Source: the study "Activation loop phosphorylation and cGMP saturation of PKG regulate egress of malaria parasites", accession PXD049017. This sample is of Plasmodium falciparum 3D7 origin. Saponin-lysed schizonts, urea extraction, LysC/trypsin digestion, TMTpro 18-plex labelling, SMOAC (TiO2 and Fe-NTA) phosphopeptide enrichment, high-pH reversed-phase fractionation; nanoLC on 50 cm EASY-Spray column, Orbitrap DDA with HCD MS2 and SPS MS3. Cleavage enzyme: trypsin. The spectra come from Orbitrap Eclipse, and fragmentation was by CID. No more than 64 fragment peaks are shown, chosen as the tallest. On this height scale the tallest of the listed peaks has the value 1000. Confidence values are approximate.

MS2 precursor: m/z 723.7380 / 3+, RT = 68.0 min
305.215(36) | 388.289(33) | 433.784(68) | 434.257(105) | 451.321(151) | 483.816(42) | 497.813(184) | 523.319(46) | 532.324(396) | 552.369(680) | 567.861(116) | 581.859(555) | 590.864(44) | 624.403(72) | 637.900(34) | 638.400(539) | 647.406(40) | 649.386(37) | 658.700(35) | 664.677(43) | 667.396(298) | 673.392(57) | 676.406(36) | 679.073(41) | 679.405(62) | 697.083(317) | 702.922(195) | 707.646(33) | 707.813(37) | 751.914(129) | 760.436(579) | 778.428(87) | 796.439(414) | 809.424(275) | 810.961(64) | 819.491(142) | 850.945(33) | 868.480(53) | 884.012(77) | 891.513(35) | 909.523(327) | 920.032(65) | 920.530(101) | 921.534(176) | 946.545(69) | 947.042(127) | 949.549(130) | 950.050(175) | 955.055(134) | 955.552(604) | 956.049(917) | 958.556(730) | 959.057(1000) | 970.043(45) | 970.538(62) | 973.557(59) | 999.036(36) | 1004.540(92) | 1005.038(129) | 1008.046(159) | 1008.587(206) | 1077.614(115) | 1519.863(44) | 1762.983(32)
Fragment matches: 305.22 [tag ion] | 433.78 [b2^2] | 434.26 [b1] | 451.32 [y1] | 497.81 [b3^2] | 532.32 [b4-98^2] | 552.37 [y2] | 581.86 [b5-98^2] | 638.40 [b6-98^2] | 649.39 [y3-18] | 667.40 [y3] | 702.92 [b7-98^2] | 751.91 [b7^2] | 760.44 [b8-98^2] | 778.43 [y4-18] | 796.44 [y4] | 809.42 [b8^2] | 810.96 [b9-98^2] | 819.49 [y9-98^2] | 850.95 [b9-18^2] | 868.48 [y9^2] | 891.51 [y5-18] | 909.52 [y5] | 1008.59 [y6] | 1077.61 [y7-98] | 1519.86 [b8-98]
Proposed sequence: (+304.21)-EK(+304.21)QS(+79.97)VIEDTK(+304.21)
Posterior probability: 0.99
Other contenders: none in contention
Modifications: a TMTpro tag on the N-terminus, a TMTpro tag on K2, phosphorylation on S4 and a TMTpro tag on K10 | Elemental formula: C73[13C]21H161N16[15N]6O32P | Calculated monoisotopic mass: 2168.1912 Da | Mass error: +0.5 ppm | Cleavages seen: 9 of 9 | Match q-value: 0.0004 | From protein: Zinc finger protein, putative (PF3D7_1440400, Q8IL66) | Precursor neutral mass: 2168.192 Da